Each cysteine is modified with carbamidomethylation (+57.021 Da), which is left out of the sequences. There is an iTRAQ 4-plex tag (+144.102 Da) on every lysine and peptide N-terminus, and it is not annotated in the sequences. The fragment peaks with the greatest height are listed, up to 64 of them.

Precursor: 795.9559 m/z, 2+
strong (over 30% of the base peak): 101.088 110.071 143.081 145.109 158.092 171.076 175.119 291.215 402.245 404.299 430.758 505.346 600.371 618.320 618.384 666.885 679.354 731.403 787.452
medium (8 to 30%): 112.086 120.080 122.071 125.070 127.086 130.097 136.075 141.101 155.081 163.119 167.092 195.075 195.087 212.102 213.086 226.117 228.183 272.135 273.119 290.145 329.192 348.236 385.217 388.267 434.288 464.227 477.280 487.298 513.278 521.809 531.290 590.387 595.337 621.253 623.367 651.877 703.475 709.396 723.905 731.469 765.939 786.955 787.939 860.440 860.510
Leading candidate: NSKIEISELNR 0.99
Modifications: only the fixed ones
Chemical formula: C62[13C]6H119N19[15N]2O22
Monoisotopic mass: 1589.8981 Da
Error: -0.5 ppm
Explained intensity: 51%
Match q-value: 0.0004
From protein: Keratin, type II cytoskeletal 1 (KRT1, P04264)
Protein positions: 393-403
Protein's organism: Homo sapiens
Neutral mass: 1589.897 Da
Residues whose order the peaks leave open: none
Identified fragments:
112.086 → immonium R-NH3
145.109 → tag ion
158.092 → y1-NH3
175.119 → y1
272.135 → y2-NH3
385.217 → y3-NH3
402.245 → y3
430.758 → b5 2+
487.298 → b6 2+
513.278 → y4-H2O
521.809 → b7-H2O 2+
531.290 → y4
590.387 → a3
595.337 → b8 2+
600.371 → b3-H2O
618.320 → y5
618.384 → b3
623.367 → y9 2+
651.877 → b9 2+
666.885 → y10 2+
703.475 → a4
731.403 → y6
731.469 → b4
786.955 → prec-H2O 2+
787.452 → prec-NH3 2+
860.440 → y7
860.510 → b5

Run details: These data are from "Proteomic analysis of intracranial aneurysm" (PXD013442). This sample is of Homo sapiens origin. Pooled tissue disrupted in liquid nitrogen, lysed in 0.5% SDS/100 mM TEAB, BCA assay; serum pooled and depleted with MARS-14 column; iTRAQ labelling; LC-MS/MS on LTQ Orbitrap. Sample details: material: brain vessel tissue; groups in itraq mix: control and three intracranial aneurysm subgroups (pooled). The digestion used trypsin. Fragment spectra were generated by HCD and measured on LTQ Orbitrap.